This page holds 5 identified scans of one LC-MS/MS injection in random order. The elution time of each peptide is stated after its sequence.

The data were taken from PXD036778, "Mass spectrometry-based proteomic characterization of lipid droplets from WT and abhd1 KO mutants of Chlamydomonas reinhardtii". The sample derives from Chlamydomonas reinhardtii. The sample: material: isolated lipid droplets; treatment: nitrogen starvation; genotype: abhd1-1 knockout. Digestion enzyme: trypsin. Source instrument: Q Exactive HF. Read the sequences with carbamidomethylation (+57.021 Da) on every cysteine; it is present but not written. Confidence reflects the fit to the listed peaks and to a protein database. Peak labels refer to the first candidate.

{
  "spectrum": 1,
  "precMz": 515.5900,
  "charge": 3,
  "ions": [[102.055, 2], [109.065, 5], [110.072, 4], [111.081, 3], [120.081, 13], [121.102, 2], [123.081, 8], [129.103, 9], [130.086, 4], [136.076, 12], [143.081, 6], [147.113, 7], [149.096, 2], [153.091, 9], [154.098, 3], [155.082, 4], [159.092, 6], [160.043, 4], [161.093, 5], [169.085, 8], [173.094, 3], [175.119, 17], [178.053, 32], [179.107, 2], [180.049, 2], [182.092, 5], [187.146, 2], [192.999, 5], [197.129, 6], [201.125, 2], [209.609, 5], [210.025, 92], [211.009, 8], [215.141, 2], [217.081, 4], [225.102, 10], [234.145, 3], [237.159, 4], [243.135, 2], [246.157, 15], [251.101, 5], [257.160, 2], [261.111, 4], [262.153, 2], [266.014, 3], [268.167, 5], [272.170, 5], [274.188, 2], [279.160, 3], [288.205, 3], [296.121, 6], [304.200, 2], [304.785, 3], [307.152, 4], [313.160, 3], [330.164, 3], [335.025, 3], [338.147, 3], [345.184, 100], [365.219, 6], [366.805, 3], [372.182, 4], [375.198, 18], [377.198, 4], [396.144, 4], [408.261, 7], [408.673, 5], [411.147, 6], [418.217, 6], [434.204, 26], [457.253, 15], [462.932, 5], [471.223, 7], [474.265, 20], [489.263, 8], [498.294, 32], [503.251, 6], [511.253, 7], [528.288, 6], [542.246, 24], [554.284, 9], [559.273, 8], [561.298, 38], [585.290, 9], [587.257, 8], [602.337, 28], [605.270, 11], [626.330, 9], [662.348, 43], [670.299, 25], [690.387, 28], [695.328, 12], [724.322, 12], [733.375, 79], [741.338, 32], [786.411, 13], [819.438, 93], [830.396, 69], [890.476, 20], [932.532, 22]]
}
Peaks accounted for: [(175.119, "y1+"), (246.157, "y2+"), (375.198, "y3+"), (474.265, "y4+"), (561.298, "y5+"), (662.348, "y6+"), (733.375, "y7+"), (542.246, "b5+"), (670.299, "b6+"), (741.338, "b7+"), (786.411, "y8-H2O+"), (411.147, "b4-H2O+"), (724.322, "b7-NH3+"), (330.164, "int. SEL"), (102.055, "immonium E")]
Suggested sequence: DPSELQAAATSVEAR
Estimated confidence: very high
Alternatives: none
Recorded at 73.0 min

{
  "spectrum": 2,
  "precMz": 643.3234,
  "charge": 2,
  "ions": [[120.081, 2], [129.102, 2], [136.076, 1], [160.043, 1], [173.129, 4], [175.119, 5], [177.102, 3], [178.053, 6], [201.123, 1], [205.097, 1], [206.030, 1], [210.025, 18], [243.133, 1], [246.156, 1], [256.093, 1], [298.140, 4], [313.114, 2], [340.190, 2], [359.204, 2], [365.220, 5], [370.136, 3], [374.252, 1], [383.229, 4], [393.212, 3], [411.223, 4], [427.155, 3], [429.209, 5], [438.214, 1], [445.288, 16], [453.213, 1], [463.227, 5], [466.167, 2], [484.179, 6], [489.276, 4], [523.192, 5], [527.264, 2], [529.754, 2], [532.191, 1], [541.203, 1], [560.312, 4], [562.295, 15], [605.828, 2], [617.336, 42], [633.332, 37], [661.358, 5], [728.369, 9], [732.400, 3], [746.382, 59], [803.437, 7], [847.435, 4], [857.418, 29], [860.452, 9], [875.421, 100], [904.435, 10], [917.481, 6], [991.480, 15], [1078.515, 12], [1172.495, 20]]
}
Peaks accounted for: [(175.119, "y1+"), (246.156, "y2+"), (374.252, "y3+"), (445.288, "y4+"), (560.312, "y5+"), (617.336, "y6+"), (746.382, "y7+"), (875.421, "y8+"), (438.214, "y8++"), (298.140, "b3+"), (411.223, "b4+"), (728.369, "y7-H2O+"), (857.418, "y8-H2O+"), (429.209, "y8-H2O++"), (529.754, "y10-NH3++"), (393.212, "b4-H2O+"), (383.229, "a4+"), (173.129, "int. SI-CO"), (201.123, "int. SI"), (243.133, "int. IE")]
Suggested sequence: [Gln->pyro-Glu]-QVSIEEGDAKAR
Estimated confidence: very high
Alternatives: none
Recorded at 38.3 min

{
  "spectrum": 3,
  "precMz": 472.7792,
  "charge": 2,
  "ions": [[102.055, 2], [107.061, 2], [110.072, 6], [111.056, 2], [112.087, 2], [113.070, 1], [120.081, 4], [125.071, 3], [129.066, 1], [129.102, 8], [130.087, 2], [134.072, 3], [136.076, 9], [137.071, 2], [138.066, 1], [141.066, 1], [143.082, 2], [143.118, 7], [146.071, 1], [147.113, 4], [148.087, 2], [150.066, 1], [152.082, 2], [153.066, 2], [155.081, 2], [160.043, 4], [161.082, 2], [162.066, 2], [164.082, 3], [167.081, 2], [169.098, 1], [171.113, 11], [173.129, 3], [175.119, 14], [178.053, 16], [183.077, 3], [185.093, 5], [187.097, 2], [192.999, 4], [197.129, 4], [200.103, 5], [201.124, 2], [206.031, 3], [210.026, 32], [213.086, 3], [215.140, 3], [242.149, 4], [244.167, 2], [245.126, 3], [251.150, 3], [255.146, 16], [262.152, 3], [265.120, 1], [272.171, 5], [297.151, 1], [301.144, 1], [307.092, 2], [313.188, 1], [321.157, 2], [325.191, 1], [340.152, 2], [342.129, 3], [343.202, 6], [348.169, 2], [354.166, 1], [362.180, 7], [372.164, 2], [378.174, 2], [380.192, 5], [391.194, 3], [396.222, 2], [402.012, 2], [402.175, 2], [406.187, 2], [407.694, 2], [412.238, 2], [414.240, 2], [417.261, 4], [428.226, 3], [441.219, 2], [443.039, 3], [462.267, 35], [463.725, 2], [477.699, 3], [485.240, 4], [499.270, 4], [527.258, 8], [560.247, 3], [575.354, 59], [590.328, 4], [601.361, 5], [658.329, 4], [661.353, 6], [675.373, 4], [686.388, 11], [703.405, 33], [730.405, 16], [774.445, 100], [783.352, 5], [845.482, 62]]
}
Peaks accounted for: [(175.119, "y1+"), (262.152, "y2+"), (462.267, "y4+"), (575.354, "y5+"), (703.405, "y6+"), (774.445, "y7+"), (845.482, "y8+"), (171.113, "b2+"), (242.149, "b3+"), (245.126, "y2-NH3+"), (686.388, "y6-NH3+"), (343.202, "y6-H2O++"), (414.240, "y8-H2O++"), (143.118, "a2+"), (143.082, "int. AA"), (173.129, "int. TV-CO"), (197.129, "int. LT-H2O"), (200.103, "int. AQ"), (201.124, "int. TV"), (215.140, "int. LT"), (313.188, "int. AQL"), (112.087, "immonium R-NH3")]
Suggested sequence: VAAQLTVSR
Estimated confidence: very high
Alternatives: none
Recorded at 32.7 min

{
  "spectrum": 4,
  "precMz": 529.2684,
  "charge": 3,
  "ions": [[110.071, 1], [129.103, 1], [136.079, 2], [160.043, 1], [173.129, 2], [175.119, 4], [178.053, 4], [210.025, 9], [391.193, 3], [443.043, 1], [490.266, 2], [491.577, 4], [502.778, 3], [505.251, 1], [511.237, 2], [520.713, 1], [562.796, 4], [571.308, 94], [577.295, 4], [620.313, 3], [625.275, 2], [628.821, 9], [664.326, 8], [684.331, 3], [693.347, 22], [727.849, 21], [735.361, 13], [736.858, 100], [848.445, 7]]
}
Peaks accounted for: [(175.119, "y1+"), (391.193, "y3+"), (490.266, "y4+"), (577.295, "y5+"), (664.326, "y6+"), (735.361, "y7+"), (848.445, "y8+"), (502.778, "y9++"), (571.308, "y10++"), (628.821, "y11++"), (693.347, "y12++"), (736.858, "y13++"), (491.577, "y13+++"), (505.251, "b9++"), (562.796, "y10-NH3++"), (620.313, "y11-NH3++"), (684.331, "y12-H2O++"), (727.849, "y13-H2O++"), (173.129, "a2+"), (110.071, "immonium H")]
Suggested sequence: LSEDHRIASSVSER
Estimated confidence: very high
Alternatives: none
Recorded at 26.6 min

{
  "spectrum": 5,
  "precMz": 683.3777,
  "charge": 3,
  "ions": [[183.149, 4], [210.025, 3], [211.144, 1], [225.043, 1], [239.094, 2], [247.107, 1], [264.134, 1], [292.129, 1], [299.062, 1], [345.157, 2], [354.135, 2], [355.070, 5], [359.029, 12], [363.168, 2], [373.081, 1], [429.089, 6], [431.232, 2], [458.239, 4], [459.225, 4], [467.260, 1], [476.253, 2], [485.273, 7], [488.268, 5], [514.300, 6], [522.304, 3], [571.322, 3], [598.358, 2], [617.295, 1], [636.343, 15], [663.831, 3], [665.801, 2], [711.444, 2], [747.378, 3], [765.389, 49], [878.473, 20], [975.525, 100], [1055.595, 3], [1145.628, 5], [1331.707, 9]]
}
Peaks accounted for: [(522.304, "y4+"), (636.343, "y5+"), (765.389, "y6+"), (878.473, "y7+"), (975.525, "y8+"), (488.268, "y8++"), (1145.628, "y10+"), (1331.707, "y12+"), (292.129, "b2+"), (363.168, "b3+"), (476.253, "b4+"), (747.378, "y6-H2O+"), (431.232, "y7-NH3++"), (345.157, "b3-H2O+"), (458.239, "b4-H2O+"), (459.225, "b4-NH3+"), (571.322, "b5-H2O+"), (1055.595, "b10-H2O+"), (264.134, "a2+"), (183.149, "int. IP-CO"), (211.144, "int. IP"), (617.295, "int. PIENY")]
Suggested sequence: QYALIKADGIPIENYIAR
Estimated confidence: very high
Alternatives: none
Recorded at 122.0 min